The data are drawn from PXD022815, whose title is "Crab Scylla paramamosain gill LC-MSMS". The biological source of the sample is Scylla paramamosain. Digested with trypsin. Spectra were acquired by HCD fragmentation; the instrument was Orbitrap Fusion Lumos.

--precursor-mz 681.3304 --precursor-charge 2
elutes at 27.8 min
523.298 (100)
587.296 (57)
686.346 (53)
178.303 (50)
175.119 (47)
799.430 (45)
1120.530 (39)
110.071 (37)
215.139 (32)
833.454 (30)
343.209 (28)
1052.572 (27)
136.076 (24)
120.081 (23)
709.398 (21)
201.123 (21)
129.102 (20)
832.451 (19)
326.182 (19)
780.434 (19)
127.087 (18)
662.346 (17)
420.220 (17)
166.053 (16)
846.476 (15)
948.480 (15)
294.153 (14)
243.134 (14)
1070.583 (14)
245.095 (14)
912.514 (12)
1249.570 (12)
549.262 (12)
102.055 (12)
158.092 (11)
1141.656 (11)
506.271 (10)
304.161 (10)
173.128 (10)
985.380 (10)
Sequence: IEGDDGLLETSGR, almost certain, 99%
Monoisotopic mass: 1360.6470 Da | Precursor error: -0.6 ppm | Share of listed intensity explained: 18% | Bond coverage: 6 of 12 | Protein's organism: Scylla paramamosain | Observed mass: 1360.646 Da | Order not shown by the fragments: I1-E2, G3-D5, G6-L7, T10-G12
Marked peaks: 102.055 (imm E), 158.092 (y1-NH3), 175.119 (y1), 215.139 (a2), 243.134 (b2), 420.220 (y4), 549.262 (y5), 662.346 (y6), 832.451 (y8)